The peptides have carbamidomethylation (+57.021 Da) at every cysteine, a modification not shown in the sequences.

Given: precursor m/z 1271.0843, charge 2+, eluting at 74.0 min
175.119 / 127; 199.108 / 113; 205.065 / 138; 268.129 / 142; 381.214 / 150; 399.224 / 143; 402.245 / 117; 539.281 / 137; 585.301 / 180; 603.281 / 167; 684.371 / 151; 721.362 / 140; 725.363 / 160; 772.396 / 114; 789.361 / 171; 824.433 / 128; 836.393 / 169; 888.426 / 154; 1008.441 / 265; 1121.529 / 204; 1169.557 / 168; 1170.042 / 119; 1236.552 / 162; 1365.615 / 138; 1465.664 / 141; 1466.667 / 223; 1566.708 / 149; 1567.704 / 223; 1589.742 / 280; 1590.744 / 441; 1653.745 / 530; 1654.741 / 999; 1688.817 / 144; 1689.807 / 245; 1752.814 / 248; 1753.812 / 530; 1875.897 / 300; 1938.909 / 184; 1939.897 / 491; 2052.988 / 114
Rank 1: GM[Oxidation]PTSLWVSTTQDLGDDM[Oxidation]TANLR - very strong
Mods: oxidation on M2 and oxidation on M18
Calculated monoisotopic mass: 2540.1523 Da
Bonds covered: 14 of 22
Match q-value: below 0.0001
Source protein: Adhesin domain-containing protein (Esi_0024_0144, D8LJ91)
Taxon: Ectocarpus siliculosus
Residues the ladder does not order: G1-M2, P3-L6, T11-Q12, M18-A20, N21-L22
Assigned peaks: 175.12 = y1; 402.25 = y3; 721.36 = y6; 836.39 = y7; 1008.44 = y9; 1121.53 = y10; 1236.55 = y11; 1465.66 = y13; 1566.71 = y14; 1653.75 = y15; 1752.81 = y16; 1938.91 = y17; 205.07 = b2; 603.28 = b6; 789.36 = b7; 888.43 = b8; 1590.74 = b15; 772.40 = y7-64; 1589.74 = y15-64; 1688.82 = y16-64; 539.28 = b6-64; 725.36 = b7-64; 824.43 = b8-64; 399.22 = PTSL internal; 585.30 = PTSLW internal; 684.37 = PTSLWV internal; 1466.67 = y13 13C; 1567.70 = y14 13C; 1654.74 = y15 13C; 1689.81 = y16-64 13C

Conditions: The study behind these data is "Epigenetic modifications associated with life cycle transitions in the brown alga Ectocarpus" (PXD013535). The sample was prepared from Ectocarpus siliculosus. Conditions of this sample: strain: Ec32; material: histones from isolated nuclei; extract: acid-extracted histones, SDS-PAGE gel band, protease digest. Protein digestion was performed with trypsin. Measured on Q Exactive HF-X (HCD).